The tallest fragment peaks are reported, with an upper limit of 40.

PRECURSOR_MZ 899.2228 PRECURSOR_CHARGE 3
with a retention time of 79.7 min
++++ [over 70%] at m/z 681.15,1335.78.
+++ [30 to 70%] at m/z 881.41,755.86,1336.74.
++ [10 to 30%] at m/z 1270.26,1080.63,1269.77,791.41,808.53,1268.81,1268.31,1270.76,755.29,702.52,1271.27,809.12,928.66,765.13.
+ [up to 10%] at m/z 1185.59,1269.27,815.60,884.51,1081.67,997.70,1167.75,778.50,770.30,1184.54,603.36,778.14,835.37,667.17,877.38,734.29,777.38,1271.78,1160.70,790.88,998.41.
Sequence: (tmtpro)-AAGVVLLK(tmtpro)PASPGTGVIAGGPVR (90%)
Modified residues: a TMTpro tag on the N-terminus and a TMTpro tag on K8 | Elemental formula: C110[13C]14H213N29[15N]4O32 | Precursor mass error: +2.2 ppm | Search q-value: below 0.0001 | Protein match: Small ribosomal subunit protein uS5 (rpsE, A0ABY3WLP6) | Protein positions: 113-135 | Organism: Streptomyces formicae
Peaks accounted for: 681.15 is b8++, 1335.78 is y15, 1336.74 is y15 M+1, 1080.63 is y12, 808.53 is b11++ or y9-NH3, 702.52 is b5, 928.66 is b7, 765.13 is b10++, 815.60 is b6, 884.51 is y16++, 1081.67 is y12 M+1, 997.70 is y18++, 1167.75 is y13, 603.36 is b4, 1160.70 is y22++

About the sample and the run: The origin of the sample is Streptomyces formicae. Proteins were cut into peptides with trypsin. Mass spectrometer: Orbitrap Eclipse. Fragmentation method: CID. The fragment scans are low resolution (about ±0.5 m/z).